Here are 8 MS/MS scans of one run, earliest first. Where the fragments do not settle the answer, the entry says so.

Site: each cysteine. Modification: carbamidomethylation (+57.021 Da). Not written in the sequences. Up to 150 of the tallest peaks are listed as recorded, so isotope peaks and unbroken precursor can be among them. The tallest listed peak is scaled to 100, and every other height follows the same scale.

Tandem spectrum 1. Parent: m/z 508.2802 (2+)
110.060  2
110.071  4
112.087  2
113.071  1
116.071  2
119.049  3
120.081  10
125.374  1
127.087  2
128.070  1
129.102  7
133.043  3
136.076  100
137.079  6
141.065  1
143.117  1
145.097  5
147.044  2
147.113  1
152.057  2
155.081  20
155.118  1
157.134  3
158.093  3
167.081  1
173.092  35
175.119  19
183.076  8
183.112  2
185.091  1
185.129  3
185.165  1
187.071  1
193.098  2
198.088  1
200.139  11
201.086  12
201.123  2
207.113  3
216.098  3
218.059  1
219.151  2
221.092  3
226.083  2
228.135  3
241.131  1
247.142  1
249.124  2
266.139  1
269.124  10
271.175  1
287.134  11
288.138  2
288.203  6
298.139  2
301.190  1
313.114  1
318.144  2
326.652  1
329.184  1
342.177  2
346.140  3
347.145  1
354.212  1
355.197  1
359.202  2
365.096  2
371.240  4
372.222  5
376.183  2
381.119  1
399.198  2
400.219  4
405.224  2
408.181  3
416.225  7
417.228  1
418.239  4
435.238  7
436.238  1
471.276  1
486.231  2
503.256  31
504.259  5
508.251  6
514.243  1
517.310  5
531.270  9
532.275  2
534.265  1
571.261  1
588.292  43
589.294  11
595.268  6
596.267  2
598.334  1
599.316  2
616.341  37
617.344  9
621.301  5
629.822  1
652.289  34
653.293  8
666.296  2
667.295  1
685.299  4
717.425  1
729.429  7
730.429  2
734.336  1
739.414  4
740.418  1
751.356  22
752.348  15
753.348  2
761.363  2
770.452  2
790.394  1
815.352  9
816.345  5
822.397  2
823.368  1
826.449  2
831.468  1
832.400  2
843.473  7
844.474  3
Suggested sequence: ATNIISGPSR [0.99]
Assigned peaks: 112.09 [imm R-NH3]; 145.10 [a2]; 155.08 [b2-H2O]; 158.09 [y1-NH3]; 173.09 [b2]; 175.12 [y1]; 269.12 [b3-H2O]; 287.13 [b3]; 288.14 [b3 isotope]; 329.18 [TNI internal]; 342.18 [y3-NH3]; 355.20 [ISGP internal]; 359.20 [y3]; 372.22 [a4]; 399.20 [y4-NH3]; 400.22 [b4]; 416.23 [y4]; 417.23 [y4 isotope]; 486.23 [y5-NH3]; 503.26 [y5]; 504.26 [y5 isotope]; 598.33 [y6-H2O]; 599.32 [y6-NH3]; 616.34 [y6]; 617.34 [y6 isotope]; 729.43 [y7]; 730.43 [y7 isotope]; 826.45 [y8-NH3]; 843.47 [y8]; 844.47 [y8 isotope]
Likely interfering peptide: EAYGCM[Oxidation]IR (2+, m/z 508.22): 201.09 [b2]; 288.20 [y2]; 435.24 [y3]; 595.27 [y4]; 652.29 [y5]; 815.35 [y6]

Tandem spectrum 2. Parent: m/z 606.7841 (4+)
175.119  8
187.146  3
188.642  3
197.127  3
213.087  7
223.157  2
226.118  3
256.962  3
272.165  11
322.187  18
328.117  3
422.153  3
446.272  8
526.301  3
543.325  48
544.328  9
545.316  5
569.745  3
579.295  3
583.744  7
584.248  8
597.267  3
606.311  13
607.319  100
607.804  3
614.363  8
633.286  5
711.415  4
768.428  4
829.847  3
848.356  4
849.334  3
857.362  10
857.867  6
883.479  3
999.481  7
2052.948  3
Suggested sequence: CKECGSHLGHVFEDGPAPTGLR [0.90]
Assigned peaks: 175.12 [y1]; 226.12 [GPA internal]; 272.17 [y5²⁺]; 446.27 [y4]; 526.30 [y5-NH3]; 543.33 [y5]; 544.33 [y5 isotope]; 583.74 [b10²⁺]; 584.25 [b10²⁺ isotope]; 614.36 [y6]; 633.29 [b11²⁺]; 711.42 [y7]; 768.43 [y8]; 848.36 [b15-H2O²⁺]; 857.36 [b15²⁺]; 857.87 [b15²⁺ isotope]

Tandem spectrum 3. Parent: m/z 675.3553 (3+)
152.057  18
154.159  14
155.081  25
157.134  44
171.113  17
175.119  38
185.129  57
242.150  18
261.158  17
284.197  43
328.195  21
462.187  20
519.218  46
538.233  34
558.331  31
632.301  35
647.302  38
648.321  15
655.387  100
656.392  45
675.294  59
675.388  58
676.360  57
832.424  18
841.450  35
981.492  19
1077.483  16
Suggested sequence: AIVVNTGNANAGTGEPGLAAAR [0.90]
Assigned peaks: 155.08 [PG internal]; 157.13 [a2]; 171.11 [GL internal]; 175.12 [y1]; 185.13 [b2]; 242.15 [GLA internal]; 284.20 [b3]; 328.20 [y7²⁺]; 558.33 [y6]; 655.39 [b7]; 656.39 [b7 isotope]; 841.45 [y9]; 981.49 [y11-H2O]

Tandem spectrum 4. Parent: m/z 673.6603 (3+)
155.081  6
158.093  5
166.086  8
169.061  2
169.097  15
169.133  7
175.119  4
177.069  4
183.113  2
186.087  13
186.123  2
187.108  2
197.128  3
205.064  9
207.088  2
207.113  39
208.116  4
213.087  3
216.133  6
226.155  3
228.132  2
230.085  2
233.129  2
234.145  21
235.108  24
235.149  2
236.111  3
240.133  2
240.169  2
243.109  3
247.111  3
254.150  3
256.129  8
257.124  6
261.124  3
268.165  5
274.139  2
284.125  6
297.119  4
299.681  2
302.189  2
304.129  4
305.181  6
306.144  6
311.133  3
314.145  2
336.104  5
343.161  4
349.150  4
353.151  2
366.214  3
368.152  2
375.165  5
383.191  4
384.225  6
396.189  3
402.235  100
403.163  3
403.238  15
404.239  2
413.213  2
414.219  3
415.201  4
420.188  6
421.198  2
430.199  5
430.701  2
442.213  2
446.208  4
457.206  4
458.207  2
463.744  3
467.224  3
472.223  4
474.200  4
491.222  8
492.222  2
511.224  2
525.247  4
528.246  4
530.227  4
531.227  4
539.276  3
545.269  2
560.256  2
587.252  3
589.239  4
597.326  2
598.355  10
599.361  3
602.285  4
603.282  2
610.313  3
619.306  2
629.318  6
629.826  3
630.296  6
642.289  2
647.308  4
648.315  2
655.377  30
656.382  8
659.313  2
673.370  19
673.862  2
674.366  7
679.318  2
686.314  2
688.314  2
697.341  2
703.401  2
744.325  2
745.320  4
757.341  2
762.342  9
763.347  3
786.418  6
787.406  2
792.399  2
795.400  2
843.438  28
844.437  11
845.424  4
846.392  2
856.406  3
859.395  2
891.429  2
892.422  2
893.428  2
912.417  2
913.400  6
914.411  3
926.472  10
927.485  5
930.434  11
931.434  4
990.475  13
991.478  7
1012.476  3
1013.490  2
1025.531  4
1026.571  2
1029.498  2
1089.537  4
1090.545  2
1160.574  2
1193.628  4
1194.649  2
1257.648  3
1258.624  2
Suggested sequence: AYANAGVDPAVM[Oxidation]GMGPVPASK [0.99]
Assigned peaks: 155.08 [GP internal]; 158.09 [AN-CO internal]; 169.10 [PA internal]; 169.13 [PV-CO internal]; 177.07 [M[Oxidation]G-CO internal]; 186.09 [AN internal]; 197.13 [PV internal]; 205.06 [M[Oxidation]G internal]; 207.11 [a2]; 208.12 [a2 isotope]; 213.09 [DP internal]; 216.13 [y2-H2O]; 228.13 [AGV internal]; 234.15 [y2]; 235.11 [b2]; 235.15 [y2 isotope]; 236.11 [b2 isotope]; 243.11 [NAG internal]; 247.11 [VM[Oxidation] internal]; 254.15 [GPV internal]; 256.13 [PAS internal]; 257.12 [ANA internal]; 268.17 [PAV internal]; 284.13 [DPA internal]; 299.68 [y6²⁺]; 305.18 [y3]; 306.14 [b3]; 314.15 [ANAG internal]; 336.10 [M[Oxidation]GM internal]; 343.16 [AGVD internal]; 349.15 [YAN internal]; 383.19 [VDPA internal]; 384.23 [y4-H2O]; 402.24 [y4]; 403.16 [b4-NH3]; 403.24 [y4 isotope]; 404.24 [y4 2nd isotope]; 413.21 [y9-H2O²⁺]; 415.20 [PAVM[Oxidation] internal]; 420.19 [b4]; 472.22 [PAVM[Oxidation]G internal]; 474.20 [b5-NH3]; 491.22 [b5]; 492.22 [b5 isotope]; 598.36 [y6]; 599.36 [y6 isotope]; 629.32 [y13²⁺]; 647.31 [b7]; 648.32 [b7 isotope]; 655.38 [y7]; 656.38 [y7 isotope]; 744.33 [b8-H2O]; 745.32 [b8-NH3]; 762.34 [b8]; 763.35 [b8 isotope]; 786.42 [y8]; 843.44 [y9]; 844.44 [y9 isotope]; 859.40 [b9]; 912.42 [b10-H2O]; 913.40 [b10-NH3]; 914.41 [b10-NH3 isotope]; 926.47 [y10-CH4SO]; 930.43 [b10]; 931.43 [b10 isotope]; 990.48 [y10]; 991.48 [y10 isotope]; 1012.48 [b11-NH3]; 1029.50 [b11]; 1089.54 [y11]; 1090.55 [y11 isotope]; 1160.57 [y12]; 1193.63 [y13-CH4SO]

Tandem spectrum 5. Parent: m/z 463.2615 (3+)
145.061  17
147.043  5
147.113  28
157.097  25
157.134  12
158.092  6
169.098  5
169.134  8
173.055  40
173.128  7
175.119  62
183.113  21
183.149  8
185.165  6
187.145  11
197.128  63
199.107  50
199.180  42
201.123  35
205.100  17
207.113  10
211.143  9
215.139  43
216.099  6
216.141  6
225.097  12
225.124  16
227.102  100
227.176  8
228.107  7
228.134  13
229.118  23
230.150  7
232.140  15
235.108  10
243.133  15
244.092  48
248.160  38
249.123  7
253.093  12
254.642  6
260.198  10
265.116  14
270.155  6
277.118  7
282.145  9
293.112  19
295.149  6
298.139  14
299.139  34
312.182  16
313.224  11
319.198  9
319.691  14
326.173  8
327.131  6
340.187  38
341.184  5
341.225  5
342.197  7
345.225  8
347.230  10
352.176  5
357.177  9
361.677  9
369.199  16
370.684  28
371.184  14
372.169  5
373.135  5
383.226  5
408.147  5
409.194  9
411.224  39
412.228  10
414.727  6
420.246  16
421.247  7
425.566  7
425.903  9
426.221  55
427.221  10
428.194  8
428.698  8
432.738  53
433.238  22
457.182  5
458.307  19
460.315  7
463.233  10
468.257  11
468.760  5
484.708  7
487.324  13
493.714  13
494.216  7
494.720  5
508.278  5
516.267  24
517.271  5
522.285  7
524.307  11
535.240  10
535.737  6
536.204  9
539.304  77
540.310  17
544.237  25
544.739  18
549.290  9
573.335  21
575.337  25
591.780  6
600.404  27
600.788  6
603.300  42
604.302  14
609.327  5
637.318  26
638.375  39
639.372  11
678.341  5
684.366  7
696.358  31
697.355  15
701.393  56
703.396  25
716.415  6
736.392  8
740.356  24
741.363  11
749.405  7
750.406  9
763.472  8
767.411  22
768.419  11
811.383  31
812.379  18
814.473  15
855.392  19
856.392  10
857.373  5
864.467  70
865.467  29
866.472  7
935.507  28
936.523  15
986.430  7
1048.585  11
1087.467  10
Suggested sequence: IPEIAPEVLNHR [0.99]
Assigned peaks: 158.09 [y1-NH3]; 175.12 [y1]; 183.15 [a2]; 205.10 [y3-NH3²⁺]; 211.14 [b2]; 270.16 [y4²⁺]; 295.15 [y2-NH3]; 298.14 [APE internal]; 312.18 [y2]; 319.69 [y5²⁺]; 326.17 [PEV internal]; 340.19 [b3]; 409.19 [y3-NH3]; 411.22 [PEIA internal]; 412.23 [PEIA internal isotope]; 425.57 [y11³⁺]; 425.90 [y11³⁺ isotope]; 426.22 [y3]; 427.22 [y3 isotope]; 432.74 [y7²⁺]; 433.24 [y7²⁺ isotope]; 468.26 [y8²⁺]; 468.76 [y8²⁺ isotope]; 508.28 [PEIAP internal]; 522.29 [y4-NH3]; 524.31 [b5]; 539.30 [y4]; 540.31 [y4 isotope]; 637.32 [PEIAPE internal]; 638.38 [y5]; 749.41 [y6-H2O]; 750.41 [b7]; 767.41 [y6]; 768.42 [y6 isotope]; 864.47 [y7]; 865.47 [y7 isotope]; 866.47 [y7 2nd isotope]; 935.51 [y8]; 1048.59 [y9]

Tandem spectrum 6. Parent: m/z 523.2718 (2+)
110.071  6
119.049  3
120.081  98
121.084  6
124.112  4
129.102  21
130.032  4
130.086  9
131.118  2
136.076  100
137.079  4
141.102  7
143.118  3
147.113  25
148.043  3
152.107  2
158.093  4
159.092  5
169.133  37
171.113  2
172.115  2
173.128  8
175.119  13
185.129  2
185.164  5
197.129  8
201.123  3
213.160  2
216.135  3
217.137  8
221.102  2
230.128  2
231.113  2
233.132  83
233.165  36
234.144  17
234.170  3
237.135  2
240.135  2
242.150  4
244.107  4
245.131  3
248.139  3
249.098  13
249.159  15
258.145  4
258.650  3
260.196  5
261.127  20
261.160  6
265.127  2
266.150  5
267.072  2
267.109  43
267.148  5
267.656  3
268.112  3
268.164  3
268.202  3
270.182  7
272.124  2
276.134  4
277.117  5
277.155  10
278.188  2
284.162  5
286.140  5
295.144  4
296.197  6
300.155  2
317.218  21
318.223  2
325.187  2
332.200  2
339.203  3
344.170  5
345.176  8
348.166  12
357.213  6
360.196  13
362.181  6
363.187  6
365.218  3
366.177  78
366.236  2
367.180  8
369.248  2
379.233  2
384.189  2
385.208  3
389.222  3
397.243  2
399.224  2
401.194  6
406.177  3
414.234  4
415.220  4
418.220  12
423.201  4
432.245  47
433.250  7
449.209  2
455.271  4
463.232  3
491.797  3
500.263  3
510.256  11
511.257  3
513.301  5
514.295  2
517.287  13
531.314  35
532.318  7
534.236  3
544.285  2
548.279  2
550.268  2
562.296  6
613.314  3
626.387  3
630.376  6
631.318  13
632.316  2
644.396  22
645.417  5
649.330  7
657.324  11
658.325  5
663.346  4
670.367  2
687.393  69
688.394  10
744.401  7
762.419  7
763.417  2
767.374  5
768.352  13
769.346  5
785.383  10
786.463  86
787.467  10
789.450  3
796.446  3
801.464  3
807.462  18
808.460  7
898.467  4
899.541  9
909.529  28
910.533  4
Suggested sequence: FLQFFESK [0.99]
Assigned peaks: 120.08 [imm F]; 121.08 [imm F isotope]; 129.10 [y1-H2O]; 130.09 [y1-NH3]; 147.11 [y1]; 216.14 [y2-H2O]; 233.17 [a2]; 234.14 [y2]; 234.17 [a2 isotope]; 261.16 [b2]; 345.18 [y3-H2O]; 384.19 [y6-H2O²⁺]; 389.22 [b3]; 510.26 [y4]; 511.26 [y4 isotope]; 657.32 [y5]; 658.33 [y5 isotope]; 767.37 [y6-H2O]; 768.35 [y6-NH3]; 785.38 [y6]; 898.47 [y7]
Likely interfering peptide: M[Oxidation]IVGLVGWR (2+, m/z 523.79): 175.12 [y1]; 261.13 [b2]; 360.20 [b3]; 418.22 [y3]; 517.29 [y4]; 630.38 [y5]; 687.39 [y6]; 786.46 [y7]; 899.54 [y8]

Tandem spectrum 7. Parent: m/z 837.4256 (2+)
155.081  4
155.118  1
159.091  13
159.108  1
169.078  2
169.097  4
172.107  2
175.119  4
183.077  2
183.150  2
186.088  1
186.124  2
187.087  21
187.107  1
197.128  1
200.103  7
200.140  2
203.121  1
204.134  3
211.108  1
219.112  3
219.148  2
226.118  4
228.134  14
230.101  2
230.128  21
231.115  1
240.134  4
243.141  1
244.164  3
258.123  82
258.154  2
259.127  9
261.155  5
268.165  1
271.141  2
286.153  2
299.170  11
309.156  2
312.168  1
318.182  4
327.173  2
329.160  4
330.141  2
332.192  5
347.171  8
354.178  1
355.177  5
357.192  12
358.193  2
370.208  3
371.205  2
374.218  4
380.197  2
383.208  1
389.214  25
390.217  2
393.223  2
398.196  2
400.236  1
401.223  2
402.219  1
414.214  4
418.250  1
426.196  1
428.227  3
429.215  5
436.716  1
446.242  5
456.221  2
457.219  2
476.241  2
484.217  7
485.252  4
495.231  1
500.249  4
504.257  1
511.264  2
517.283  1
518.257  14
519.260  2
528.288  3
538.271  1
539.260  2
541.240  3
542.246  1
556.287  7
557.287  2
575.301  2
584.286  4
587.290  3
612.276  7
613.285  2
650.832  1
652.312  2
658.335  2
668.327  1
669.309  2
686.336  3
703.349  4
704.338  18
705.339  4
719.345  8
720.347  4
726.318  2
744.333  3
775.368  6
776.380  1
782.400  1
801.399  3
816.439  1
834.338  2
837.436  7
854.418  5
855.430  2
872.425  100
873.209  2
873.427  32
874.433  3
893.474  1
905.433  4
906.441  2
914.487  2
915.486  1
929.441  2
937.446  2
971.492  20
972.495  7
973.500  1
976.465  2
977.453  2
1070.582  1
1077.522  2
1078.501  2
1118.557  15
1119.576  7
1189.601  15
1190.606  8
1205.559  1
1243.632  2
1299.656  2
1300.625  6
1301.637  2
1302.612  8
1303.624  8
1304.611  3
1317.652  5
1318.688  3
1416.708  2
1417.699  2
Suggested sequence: AWVQAFVPAWEGAGGK [0.99]
Assigned peaks: 159.09 [imm W]; 169.10 [PA internal]; 172.11 [QA-CO internal]; 186.09 [GAG internal]; 186.12 [y2-H2O]; 187.11 [y2-NH3]; 197.13 [VP internal]; 200.10 [QA internal]; 200.14 [VQ-CO internal]; 204.13 [y2]; 219.11 [AF internal]; 228.13 [VQ internal]; 230.13 [a2]; 258.12 [b2]; 259.13 [b2 isotope]; 261.16 [y3]; 268.17 [VPA internal]; 286.15 [WV internal]; 299.17 [VQA internal]; 318.18 [AFV internal]; 332.19 [y4]; 347.17 [QAF internal]; 355.18 [PAW internal]; 357.19 [b3]; 358.19 [b3 isotope]; 389.21 [y5]; 390.22 [y5 isotope]; 414.21 [WVQ internal]; 436.72 [y9²⁺]; 446.24 [VQAF internal]; 484.22 [PAWE internal]; 485.25 [b4]; 500.25 [y6-H2O]; 518.26 [y6]; 519.26 [y6 isotope]; 528.29 [a5]; 538.27 [b5-H2O]; 539.26 [b5-NH3]; 541.24 [PAWEG internal]; 542.25 [PAWEG internal isotope]; 556.29 [b5]; 557.29 [b5 isotope]; 612.28 [PAWEGA internal]; 613.29 [PAWEGA internal isotope]; 686.34 [b6-NH3]; 703.35 [b6]; 704.34 [y7]; 705.34 [y7 isotope]; 775.37 [y8]; 854.42 [y9-H2O]; 872.43 [y9]; 873.43 [y9 isotope]; 874.43 [y9 2nd isotope]; 971.49 [y10]; 972.50 [y10 isotope]; 973.50 [y10 2nd isotope]; 1118.56 [y11]; 1189.60 [y12]; 1190.61 [y12 isotope]; 1299.66 [y13-H2O]; 1300.63 [y13-NH3]; 1301.64 [y13-NH3 isotope]; 1317.65 [y13]

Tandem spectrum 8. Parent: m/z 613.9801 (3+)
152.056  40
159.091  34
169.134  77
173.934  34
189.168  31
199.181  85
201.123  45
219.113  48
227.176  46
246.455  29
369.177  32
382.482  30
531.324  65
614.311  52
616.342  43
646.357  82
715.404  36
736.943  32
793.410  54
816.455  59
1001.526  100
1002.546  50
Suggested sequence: EGYWADLVLFDAATIR [0.60]
Assigned peaks: 159.09 [imm W]; 531.32 [y5]; 646.36 [y6]; 793.41 [y7]

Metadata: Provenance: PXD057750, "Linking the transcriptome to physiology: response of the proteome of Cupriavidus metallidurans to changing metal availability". The sample under study is from Cupriavidus metallidurans CH34. Conditions of this sample: medium: Tris-buffered mineral salt medium with sodium gluconate. The enzyme used for digestion was trypsin. How were the spectra acquired? On Orbitrap Exploris 480, using HCD.